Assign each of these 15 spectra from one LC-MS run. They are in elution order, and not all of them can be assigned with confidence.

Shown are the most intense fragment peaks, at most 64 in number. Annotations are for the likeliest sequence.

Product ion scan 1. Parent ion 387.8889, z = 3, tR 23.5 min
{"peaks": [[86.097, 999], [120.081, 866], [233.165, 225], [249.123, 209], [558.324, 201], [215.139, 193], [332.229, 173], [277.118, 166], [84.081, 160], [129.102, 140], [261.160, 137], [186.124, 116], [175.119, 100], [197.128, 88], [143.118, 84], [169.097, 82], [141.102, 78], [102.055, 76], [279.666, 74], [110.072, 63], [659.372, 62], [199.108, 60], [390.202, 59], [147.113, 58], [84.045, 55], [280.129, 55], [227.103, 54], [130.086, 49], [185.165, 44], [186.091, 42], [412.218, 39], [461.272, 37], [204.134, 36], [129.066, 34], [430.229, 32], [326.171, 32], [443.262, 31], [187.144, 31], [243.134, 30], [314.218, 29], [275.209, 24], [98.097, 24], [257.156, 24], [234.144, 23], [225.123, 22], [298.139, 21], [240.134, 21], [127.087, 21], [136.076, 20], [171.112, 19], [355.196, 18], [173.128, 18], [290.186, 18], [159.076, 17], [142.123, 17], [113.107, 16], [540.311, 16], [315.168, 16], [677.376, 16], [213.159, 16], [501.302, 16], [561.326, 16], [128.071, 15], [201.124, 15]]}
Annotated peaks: 147.113: y1; 332.229: y2; 461.272: y3; 558.324: y4; 279.666: y4^2+; 659.372: y5; 261.160: b2; 390.202: b3; 129.102: y1-H2O; 130.086: y1-NH3; 314.218: y2-H2O; 443.262: y3-H2O; 540.311: y4-H2O; 233.165: a2; 171.112: int TP-CO; 187.144: int IT-CO; 197.128: int IT-H2O; 199.108: int TP; 215.139: int IT; 225.123: int EI-H2O; 227.103: int PE; 243.134: int EI; 249.123: int FE-CO; 277.118: int FE; 315.168: int EK[Carbamidomethyl]; 412.218: int PEK[Carbamidomethyl]; 84.045: imm. E-H2O; 84.081: imm. K-NH3; 86.097: imm. L/I; 102.055: imm. E; 120.081: imm. F
Matches:
1. LFEITPEK[Carbamidomethyl]K | 75%
Observed mass: 1160.645 Da

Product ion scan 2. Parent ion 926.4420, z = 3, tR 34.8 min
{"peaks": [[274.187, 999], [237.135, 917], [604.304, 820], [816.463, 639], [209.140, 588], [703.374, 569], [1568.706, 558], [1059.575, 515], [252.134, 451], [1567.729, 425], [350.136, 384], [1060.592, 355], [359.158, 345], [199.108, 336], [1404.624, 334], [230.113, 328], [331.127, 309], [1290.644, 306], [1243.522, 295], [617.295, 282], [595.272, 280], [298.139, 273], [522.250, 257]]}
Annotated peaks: 274.187: y2; 604.304: y6; 703.374: y7; 816.463: y8; 1059.575: y10; 1567.729: y14; 331.127: int SGGE; 359.158: int TQE
Matches:
1. GSPTATTQEVHVYDDDKDLVSGGEVR isolated at M+2 | 60%
Observed mass: 2776.304 Da (M+2 peak)

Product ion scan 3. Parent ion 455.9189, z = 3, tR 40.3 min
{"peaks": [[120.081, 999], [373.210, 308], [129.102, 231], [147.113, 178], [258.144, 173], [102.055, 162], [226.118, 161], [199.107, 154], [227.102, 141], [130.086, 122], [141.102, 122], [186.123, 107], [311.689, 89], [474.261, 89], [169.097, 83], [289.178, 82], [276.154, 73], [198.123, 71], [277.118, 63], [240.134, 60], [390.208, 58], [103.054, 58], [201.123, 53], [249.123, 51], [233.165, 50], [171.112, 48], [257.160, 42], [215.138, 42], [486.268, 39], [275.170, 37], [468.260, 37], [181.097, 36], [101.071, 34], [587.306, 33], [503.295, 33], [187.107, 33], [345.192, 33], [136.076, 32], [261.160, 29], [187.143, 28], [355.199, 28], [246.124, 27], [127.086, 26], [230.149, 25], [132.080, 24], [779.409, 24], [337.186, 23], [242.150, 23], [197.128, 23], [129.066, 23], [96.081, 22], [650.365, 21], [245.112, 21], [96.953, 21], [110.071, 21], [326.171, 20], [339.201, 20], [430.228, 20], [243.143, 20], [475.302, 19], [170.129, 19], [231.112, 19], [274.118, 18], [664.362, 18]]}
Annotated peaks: 147.113: y1; 276.154: y2; 373.210: y3; 187.107: y3^2+; 474.261: y4; 390.208: b3; 503.295: b4; 650.365: b5; 779.409: b6; 129.102: y1-H2O; 130.086: y1-NH3; 258.144: y2-H2O; 355.199: y3-H2O; 486.268: b4-NH3; 243.143: b4-H2O^2+; 475.302: a4; 171.112: int TP-CO; 181.097: int TP-H2O; 186.123: int GK; 187.143: int IT-CO; 197.128: int IT-H2O; 199.107: int TP; 215.138: int IT; 227.102: int PE; 233.165: int LF-CO; 249.123: int FE-CO; 261.160: int LF; 277.118: int FE; 102.055: imm. E; 120.081: imm. F
Matches:
1. [Carbamidomethyl]-FGKLFEITPEK | 45%
2. FGK[Carbamidomethyl]LFEITPEK | 30%
Observed mass: 1364.735 Da

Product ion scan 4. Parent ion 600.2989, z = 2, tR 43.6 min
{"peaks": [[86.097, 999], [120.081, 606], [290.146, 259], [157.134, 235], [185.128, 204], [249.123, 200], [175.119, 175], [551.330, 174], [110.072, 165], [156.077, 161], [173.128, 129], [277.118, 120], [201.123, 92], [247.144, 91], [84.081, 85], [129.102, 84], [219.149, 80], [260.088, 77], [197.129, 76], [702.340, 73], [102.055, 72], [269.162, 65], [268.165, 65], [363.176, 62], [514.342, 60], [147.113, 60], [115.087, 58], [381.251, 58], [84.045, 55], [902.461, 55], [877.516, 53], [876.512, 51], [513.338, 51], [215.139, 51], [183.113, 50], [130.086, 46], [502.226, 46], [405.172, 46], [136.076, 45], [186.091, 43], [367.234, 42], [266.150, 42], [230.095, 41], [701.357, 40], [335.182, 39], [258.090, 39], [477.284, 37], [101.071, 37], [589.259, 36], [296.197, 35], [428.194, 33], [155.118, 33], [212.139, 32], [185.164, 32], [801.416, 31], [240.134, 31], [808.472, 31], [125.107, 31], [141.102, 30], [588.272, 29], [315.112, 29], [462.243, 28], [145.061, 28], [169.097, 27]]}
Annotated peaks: no ion series assigned
Matches: none found
Observed mass: 1198.583 Da

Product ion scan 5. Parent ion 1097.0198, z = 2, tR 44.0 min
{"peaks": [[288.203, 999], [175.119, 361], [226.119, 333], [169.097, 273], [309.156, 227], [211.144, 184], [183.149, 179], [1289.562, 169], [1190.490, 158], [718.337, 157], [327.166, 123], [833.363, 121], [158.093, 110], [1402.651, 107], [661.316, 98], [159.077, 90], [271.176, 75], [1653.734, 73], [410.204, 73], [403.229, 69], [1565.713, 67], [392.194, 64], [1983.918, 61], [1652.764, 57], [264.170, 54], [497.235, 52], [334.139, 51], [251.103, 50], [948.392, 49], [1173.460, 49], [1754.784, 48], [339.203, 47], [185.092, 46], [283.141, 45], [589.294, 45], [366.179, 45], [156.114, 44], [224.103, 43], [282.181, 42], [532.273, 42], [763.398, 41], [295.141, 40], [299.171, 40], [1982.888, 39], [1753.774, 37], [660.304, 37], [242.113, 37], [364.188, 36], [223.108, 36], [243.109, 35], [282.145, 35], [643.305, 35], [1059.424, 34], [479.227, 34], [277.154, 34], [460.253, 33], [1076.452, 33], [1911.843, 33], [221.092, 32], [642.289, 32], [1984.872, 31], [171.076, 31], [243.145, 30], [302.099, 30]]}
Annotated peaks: 175.119: y1; 288.203: y2; 403.229: y3; 532.273: y4; 661.316: y5; 833.363: y6; 948.392: y7; 1076.452: y8; 1190.490: y9; 1289.562: y10; 1402.651: y11; 1565.713: y12; 1753.774: y14; 1911.843: y16; 1982.888: y17; 211.144: b2; 282.181: b3; 339.203: b4; 158.093: y1-NH3; 271.176: y2-NH3; 643.305: y5-H2O; 1059.424: y8-NH3; 1173.460: y9-NH3; 264.170: b3-H2O; 183.149: a2; 159.077: int GT; 169.097: int PA; 223.108: int SY-CO; 226.119: int PAG; 243.109: int NQ; 251.103: int SY; 277.154: int YL; 302.099: int D[Carbamidomethyl]E; 327.166: int PAGT; 364.188: int SYL; 1754.784: y14 13C
Matches:
1. IPAGTTSYLVNQDD[Carbamidomethyl]EEDLR | 35%
2. IPAGTTSYLVNQDDEE[Carbamidomethyl]DLR | 10%
3. LPAGTTSYLVNQDDEE[Carbamidomethyl]DLR | 10%
4. IPAGTTSYLVNQDDE[Carbamidomethyl]EDLR | 10%
Observed mass: 2192.025 Da

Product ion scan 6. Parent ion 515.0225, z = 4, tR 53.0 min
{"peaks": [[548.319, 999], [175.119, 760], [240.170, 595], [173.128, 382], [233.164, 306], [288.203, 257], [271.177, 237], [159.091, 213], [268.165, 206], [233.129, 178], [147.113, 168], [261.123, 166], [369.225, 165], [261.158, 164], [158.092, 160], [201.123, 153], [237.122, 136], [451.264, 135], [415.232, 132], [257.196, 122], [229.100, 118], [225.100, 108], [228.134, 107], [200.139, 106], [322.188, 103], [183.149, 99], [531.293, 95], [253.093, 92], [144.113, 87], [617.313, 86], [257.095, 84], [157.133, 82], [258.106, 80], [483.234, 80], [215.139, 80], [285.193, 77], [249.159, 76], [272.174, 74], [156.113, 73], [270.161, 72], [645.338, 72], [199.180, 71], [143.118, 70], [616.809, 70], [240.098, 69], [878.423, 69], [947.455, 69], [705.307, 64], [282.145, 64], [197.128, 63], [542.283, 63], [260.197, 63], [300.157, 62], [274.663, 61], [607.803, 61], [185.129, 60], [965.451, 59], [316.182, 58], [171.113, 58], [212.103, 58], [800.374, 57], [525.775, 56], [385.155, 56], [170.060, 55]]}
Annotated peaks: 175.119: y1; 288.203: y2; 451.264: y3; 548.319: y4; 274.663: y4^2+; 285.193: b2; 158.092: y1-NH3; 271.177: y2-NH3; 531.293: y4-NH3; 878.423: y14-NH3^2+; 268.165: b2-NH3; 415.232: b3-NH3; 616.809: b10-NH3^2+; 144.113: a1; 257.196: a2; 617.313: b10-NH3^2+ 13C
Matches:
1. [Carbamyl]-KLFLLDHHDSIM[Oxidation]PYLR | 35%
Observed mass: 2056.061 Da

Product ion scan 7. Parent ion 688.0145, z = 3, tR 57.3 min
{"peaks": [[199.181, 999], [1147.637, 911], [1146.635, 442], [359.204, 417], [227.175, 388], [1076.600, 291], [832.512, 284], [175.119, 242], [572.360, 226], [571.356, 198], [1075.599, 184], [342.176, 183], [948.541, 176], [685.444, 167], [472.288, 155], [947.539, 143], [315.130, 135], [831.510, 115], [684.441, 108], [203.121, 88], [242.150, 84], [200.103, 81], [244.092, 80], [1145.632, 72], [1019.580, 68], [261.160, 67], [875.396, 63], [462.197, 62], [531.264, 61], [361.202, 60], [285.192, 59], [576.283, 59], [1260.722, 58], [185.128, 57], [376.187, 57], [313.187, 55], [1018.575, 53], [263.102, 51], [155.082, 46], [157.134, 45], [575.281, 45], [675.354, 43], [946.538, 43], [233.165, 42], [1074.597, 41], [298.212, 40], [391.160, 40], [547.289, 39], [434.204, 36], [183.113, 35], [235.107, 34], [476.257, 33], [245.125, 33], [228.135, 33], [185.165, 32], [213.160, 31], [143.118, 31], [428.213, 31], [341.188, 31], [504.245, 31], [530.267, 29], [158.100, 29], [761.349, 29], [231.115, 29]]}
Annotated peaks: no ion series assigned
Matches: no confident match
Observed mass: 2061.022 Da

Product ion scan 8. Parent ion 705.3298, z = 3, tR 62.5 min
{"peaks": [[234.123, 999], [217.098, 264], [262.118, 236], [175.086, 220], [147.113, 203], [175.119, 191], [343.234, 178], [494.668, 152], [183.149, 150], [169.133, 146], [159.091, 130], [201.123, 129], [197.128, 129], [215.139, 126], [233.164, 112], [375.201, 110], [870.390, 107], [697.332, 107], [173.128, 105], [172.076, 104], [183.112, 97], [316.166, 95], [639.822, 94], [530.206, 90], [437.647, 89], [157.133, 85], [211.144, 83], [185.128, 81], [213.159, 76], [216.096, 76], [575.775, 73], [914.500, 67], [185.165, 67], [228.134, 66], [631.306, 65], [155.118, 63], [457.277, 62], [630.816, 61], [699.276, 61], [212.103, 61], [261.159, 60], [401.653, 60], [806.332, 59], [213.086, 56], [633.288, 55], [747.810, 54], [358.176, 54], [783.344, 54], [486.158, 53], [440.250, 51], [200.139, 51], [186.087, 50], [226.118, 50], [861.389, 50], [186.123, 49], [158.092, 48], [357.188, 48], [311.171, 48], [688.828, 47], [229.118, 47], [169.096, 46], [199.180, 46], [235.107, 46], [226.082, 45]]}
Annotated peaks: 147.113: y1; 343.234: y3; 457.277: y4; 914.500: y8; 697.332: y12^2+; 870.390: y16^2+; 262.118: b2; 375.201: b3; 440.250: y4-NH3; 688.828: y12-NH3^2+; 861.389: y16-H2O^2+; 357.188: b3-H2O; 358.176: b3-NH3; 234.123: a2; 311.171: int NPV
Matches:
1. NFLSGSDDNVISQIENPVK + a calcium ion in place of two protons (+37.947 Da) (site open) | 40%
Observed mass: 2112.968 Da

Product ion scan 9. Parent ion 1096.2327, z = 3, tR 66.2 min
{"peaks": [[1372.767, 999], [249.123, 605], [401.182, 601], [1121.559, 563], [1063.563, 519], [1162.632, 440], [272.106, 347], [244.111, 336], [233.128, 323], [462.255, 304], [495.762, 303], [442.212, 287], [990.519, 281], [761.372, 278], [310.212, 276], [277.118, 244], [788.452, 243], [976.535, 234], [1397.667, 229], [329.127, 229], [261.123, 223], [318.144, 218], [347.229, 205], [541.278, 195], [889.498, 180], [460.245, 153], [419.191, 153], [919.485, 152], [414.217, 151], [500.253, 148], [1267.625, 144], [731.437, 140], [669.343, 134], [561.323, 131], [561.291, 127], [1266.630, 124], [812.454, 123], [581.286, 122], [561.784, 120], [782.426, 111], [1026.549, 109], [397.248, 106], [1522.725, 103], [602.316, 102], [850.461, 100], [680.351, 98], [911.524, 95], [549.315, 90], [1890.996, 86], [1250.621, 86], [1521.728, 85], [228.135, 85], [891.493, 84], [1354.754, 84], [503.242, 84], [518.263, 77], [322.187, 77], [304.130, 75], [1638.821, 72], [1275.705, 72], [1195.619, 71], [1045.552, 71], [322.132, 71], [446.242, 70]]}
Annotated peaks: 347.229: y3; 462.255: y4; 561.323: y5; 788.452: y8; 889.498: y9; 976.535: y10; 1063.563: y11; 1162.632: y12; 1275.705: y13; 1372.767: y14; 277.118: b2; 1266.630: b11; 1397.667: b12; 1045.552: y11-H2O; 1354.754: y14-H2O; 249.123: a2; 228.135: int GGL; 310.212: int VPI; 318.144: int PYG; 322.187: int LHA; 329.127: int PC[Propionamide]G; 419.191: int PYGT; 442.212: int PC[Propionamide]GL; 518.263: int PYGTV; 541.278: int PC[Propionamide]GLV; 669.343: int PC[Propionamide]GLVQ; 1267.625: b11 13C
Matches:
1. FEPC[Propionamide]GLVQLHAMPYGTVPIVSSTGGLVDTVK | 35%
Observed mass: 3285.676 Da

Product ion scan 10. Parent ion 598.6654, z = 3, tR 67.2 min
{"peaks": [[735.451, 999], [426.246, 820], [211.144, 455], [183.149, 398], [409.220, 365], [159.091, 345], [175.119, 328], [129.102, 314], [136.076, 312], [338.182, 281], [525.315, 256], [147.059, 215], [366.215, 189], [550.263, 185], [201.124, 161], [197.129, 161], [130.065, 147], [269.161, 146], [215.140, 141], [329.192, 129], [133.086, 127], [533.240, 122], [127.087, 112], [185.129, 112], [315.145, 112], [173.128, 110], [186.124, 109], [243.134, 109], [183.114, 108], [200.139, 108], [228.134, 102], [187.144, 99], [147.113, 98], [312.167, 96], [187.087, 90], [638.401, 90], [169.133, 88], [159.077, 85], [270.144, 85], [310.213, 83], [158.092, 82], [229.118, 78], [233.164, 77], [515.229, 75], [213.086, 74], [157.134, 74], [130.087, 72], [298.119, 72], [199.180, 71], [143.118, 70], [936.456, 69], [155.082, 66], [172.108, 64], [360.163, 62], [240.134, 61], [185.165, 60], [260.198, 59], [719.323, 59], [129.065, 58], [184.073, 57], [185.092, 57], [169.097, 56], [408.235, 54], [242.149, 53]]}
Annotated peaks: 175.119: y1; 329.192: y3; 426.246: y4; 525.315: y5; 638.401: y6; 735.451: y7; 159.077: b2; 533.240: b5; 719.323: b6; 158.092: y1-NH3; 312.167: y3-NH3; 408.235: y4-H2O; 409.220: y4-NH3; 515.229: b5-H2O; 310.213: int VLP; 159.091: imm. W
Matches:
1. TGC[Propionamide]SLWQVLPLVPPGR | 70%
Observed mass: 1792.974 Da

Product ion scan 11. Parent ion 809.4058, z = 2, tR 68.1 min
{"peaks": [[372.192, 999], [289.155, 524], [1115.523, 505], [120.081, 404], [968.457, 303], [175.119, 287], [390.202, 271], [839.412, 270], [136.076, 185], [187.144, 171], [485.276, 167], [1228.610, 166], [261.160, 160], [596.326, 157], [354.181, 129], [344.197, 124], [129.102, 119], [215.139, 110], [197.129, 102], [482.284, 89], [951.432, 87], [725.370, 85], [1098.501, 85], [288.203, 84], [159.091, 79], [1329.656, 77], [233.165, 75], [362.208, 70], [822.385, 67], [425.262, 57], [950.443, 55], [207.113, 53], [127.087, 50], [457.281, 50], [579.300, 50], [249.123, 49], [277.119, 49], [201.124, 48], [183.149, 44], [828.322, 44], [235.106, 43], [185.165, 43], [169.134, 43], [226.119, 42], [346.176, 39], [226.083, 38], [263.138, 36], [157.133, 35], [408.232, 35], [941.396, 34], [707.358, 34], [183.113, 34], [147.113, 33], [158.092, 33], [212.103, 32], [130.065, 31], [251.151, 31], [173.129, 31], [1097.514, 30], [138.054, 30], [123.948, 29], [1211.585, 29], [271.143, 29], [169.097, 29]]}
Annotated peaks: 175.119: y1; 288.203: y2; 425.262: y3; 482.284: y4; 596.326: y5; 725.370: y6; 839.412: y7; 968.457: y8; 1115.523: y9; 1228.610: y10; 1329.656: y11; 289.155: b2; 390.202: b3; 158.092: y1-NH3; 408.232: y3-NH3; 579.300: y5-NH3; 707.358: y6-H2O; 354.181: y6-H2O^2+; 822.385: y7-NH3; 950.443: y8-H2O; 951.432: y8-NH3; 1097.514: y9-H2O; 1098.501: y9-NH3; 1211.585: y10-NH3; 271.143: b2-H2O; 372.192: b3-H2O; 485.276: b4-H2O; 261.160: a2; 362.208: a3; 187.144: int LT-CO; 197.129: int LT-H2O; 215.139: int LT; 249.123: int FE-CO; 251.151: int HI; 277.119: int FE; 120.081: imm. F
Matches:
1. [Formyl]-FLTLFENENGHIR | 85%
Error: +1.4 ppm
Explained intensity: 80%
Observed mass: 1616.797 Da

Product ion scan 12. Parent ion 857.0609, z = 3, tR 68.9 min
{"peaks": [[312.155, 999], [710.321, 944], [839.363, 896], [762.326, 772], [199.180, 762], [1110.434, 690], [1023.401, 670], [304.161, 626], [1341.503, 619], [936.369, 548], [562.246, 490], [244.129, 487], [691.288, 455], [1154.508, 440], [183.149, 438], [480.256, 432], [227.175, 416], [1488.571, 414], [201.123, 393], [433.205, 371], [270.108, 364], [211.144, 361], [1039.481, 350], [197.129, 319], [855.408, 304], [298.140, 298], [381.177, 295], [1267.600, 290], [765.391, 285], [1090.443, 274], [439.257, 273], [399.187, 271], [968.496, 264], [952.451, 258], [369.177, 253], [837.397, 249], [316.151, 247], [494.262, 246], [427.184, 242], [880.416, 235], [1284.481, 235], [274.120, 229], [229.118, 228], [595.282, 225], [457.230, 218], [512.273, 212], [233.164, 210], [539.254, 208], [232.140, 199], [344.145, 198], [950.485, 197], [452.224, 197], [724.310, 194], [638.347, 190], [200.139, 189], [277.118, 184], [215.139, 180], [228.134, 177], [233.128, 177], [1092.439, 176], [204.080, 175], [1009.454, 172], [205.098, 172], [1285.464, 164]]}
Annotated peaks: 232.140: y2; 452.224: y4; 539.254: y5; 710.321: y7; 839.363: y8; 952.451: y9; 1039.481: y10; 1154.508: y11; 1267.600: y12; 244.129: b3; 1090.443: b10; 298.140: int LDS-H2O; 316.151: int LDS; 439.257: int PLLD
Matches:
1. SGVFGSYDYNPLLDSLEGNSGYGR isolated at M+2 | 85%
Explained intensity: 24%
Observed mass: 2568.161 Da (M+2 peak)

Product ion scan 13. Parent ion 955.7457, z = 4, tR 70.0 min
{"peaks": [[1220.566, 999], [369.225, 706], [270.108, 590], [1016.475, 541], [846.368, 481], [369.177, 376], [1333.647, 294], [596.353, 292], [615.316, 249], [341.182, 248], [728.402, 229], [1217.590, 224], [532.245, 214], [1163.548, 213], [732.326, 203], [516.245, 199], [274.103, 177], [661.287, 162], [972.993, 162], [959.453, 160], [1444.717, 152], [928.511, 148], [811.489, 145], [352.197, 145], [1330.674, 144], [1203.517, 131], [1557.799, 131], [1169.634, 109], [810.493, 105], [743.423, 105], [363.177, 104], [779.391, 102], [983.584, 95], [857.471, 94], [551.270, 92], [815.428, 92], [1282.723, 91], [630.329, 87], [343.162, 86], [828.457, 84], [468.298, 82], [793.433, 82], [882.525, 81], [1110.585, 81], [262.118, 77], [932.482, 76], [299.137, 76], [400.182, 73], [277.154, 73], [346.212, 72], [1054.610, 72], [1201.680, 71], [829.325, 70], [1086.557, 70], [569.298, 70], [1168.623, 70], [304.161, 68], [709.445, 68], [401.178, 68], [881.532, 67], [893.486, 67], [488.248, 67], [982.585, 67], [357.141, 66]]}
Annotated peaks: 304.161: y2; 532.245: y4; 661.287: y5; 732.326: y6; 846.368: y7; 959.453: y8; 1016.475: y9; 1163.548: y10; 1220.566: y11; 1333.647: y12; 569.298: b6; 815.428: b8; 928.511: b9; 401.178: y3-NH3; 262.118: int GFG; 270.108: int PGD; 343.162: int DLN; 346.212: int VFV; 357.141: int SPGD; 363.177: int PAGH; 369.177: int PGDV; 516.245: int PGDVF; 615.316: int PGDVFV
Matches:
1. LSPGDVFVIPAGHPVAINASSDLNLIGFGINAENNER isolated at M+2 | 85%
Explained intensity: 52%
Observed mass: 3818.954 Da (M+2 peak)

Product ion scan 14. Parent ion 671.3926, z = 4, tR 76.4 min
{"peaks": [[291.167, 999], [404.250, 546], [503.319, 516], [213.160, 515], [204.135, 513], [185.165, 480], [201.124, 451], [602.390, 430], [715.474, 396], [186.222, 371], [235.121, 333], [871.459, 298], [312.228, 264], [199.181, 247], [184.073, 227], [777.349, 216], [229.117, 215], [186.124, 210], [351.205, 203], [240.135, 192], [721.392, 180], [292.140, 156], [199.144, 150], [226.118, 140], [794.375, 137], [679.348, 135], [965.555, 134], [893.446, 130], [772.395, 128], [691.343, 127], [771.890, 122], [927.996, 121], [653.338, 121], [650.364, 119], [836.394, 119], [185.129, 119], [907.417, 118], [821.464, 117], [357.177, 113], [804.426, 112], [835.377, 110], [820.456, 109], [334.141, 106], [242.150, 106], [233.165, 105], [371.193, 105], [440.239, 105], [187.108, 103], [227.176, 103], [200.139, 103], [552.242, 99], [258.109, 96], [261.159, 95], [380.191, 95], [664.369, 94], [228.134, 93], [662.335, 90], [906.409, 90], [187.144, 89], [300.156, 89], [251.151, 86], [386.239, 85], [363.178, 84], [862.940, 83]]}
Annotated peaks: 204.135: y2; 291.167: y3; 404.250: y4; 503.319: y5; 602.390: y6; 715.474: y7; 965.555: b8; 664.369: b11^2+; 871.459: b15^2+; 927.996: b16^2+; 186.124: y2-H2O; 187.108: y2-NH3; 386.239: y4-H2O; 240.135: b2-NH3; 862.940: b15-NH3^2+; 300.156: int IDA; 312.228: int LVV; 363.178: int PQH
Matches:
1. AK[Carbamidomethyl]PHTIFLPQHIDADLILVVLSGK | 20%
2. AKPH[Carbamidomethyl]TIFLPQHIDADLILVVLSGK | 15%
Observed mass: 2681.541 Da

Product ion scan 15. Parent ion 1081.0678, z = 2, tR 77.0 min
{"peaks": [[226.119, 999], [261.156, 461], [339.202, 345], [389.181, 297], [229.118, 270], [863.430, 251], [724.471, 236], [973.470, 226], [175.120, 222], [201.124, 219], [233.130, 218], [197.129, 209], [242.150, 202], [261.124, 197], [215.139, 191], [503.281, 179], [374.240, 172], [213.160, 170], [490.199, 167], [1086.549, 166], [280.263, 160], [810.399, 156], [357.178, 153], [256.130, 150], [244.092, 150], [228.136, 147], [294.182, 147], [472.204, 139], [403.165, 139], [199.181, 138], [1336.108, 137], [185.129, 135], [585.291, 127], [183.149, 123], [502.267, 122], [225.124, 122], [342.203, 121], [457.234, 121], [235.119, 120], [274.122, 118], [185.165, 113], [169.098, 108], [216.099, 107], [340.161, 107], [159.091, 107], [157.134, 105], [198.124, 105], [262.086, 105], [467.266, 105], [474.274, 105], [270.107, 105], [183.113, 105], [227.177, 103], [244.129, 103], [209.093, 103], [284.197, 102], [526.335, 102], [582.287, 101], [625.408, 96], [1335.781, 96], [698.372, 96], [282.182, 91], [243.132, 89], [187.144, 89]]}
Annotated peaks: 261.156: y2; 374.240: y3; 503.281: y4; 863.430: y7; 261.124: b2; 389.181: b3; 502.267: b4; 973.470: b8; 1086.549: b9; 244.129: y2-NH3; 233.130: a2; 474.274: a4; 339.202: int PQL; 342.203: int LDI; 357.178: int LQD; 403.165: int C[Propionamide]VE; 472.204: int QDLD; 490.199: int SC[Propionamide]VE; 582.287: int PQLQD
Matches:
1. YPQLQDLDILVSC[Propionamide]VEINK | 70%
Observed mass: 2160.121 Da

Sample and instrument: enzyme=trypsin. The spectra were recorded with HCD fragmentation.